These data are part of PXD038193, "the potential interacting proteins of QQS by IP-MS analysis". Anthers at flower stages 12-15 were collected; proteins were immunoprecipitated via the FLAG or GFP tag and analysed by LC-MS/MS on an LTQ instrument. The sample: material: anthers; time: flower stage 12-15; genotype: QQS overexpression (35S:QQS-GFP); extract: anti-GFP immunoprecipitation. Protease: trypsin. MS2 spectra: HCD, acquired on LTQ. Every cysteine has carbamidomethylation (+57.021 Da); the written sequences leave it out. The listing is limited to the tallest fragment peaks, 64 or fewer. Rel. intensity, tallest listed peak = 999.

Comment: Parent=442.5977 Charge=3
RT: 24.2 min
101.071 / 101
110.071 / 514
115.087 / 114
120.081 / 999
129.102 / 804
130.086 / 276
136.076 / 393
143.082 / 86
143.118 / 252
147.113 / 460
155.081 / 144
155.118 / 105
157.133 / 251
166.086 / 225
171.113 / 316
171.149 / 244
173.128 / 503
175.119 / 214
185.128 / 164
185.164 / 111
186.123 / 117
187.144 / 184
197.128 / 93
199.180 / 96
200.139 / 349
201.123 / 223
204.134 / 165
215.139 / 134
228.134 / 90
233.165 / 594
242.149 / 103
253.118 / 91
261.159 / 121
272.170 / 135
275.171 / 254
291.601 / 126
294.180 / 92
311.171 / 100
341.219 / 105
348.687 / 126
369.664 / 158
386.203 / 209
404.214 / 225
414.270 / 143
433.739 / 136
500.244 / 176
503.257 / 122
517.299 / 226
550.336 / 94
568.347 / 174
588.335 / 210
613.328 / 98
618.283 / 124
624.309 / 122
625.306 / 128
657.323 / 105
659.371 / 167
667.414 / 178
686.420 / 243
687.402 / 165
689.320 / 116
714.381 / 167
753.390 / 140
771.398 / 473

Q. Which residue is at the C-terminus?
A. Lysine (K).

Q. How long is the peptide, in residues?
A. 14 residues long.

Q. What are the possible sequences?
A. AGLKPTVAAIEAGK
Reliability: 99%
Also possible: none close

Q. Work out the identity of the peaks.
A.
a2: 101.071
y1-H2O: 129.102
y1-NH3: 130.086
y1: 147.113
y2-H2O: 186.123
y2: 204.134
b3: 242.149
y3: 275.171
y4-H2O: 386.203
y4: 404.214
y5: 517.299
b6-H2O: 550.336
b6: 568.347
y6: 588.335
y7: 659.371
b7: 667.414

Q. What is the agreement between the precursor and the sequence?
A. Calc. m/z 442.5978, error -0.1 ppm.

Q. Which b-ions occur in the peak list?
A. b3, b6 and b7.

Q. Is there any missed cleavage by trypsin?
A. No missed sites.

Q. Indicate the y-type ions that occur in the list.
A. y1, y2, y3, y4, y5, y6 and y7.